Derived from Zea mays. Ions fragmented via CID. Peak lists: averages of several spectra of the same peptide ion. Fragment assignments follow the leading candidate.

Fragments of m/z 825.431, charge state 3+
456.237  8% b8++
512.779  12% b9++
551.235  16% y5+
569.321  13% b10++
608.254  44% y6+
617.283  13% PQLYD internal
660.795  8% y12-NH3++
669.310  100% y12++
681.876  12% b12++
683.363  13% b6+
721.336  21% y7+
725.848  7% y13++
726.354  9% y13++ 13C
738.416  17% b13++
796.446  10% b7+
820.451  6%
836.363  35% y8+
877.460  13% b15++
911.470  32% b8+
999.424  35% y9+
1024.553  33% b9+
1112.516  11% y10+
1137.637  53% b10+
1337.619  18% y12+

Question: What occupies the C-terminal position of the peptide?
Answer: R (arginine).

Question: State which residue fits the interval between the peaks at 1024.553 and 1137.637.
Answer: Delta = 113.084; match: leucine or isoleucine (L/I) (residue mass 113.084).

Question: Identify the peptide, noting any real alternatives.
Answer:
  KTQEPVIDILPQLYDIGSSDSR (0.99)

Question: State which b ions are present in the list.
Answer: b6, b7, b8, b9, b10, b12, b13 and b15.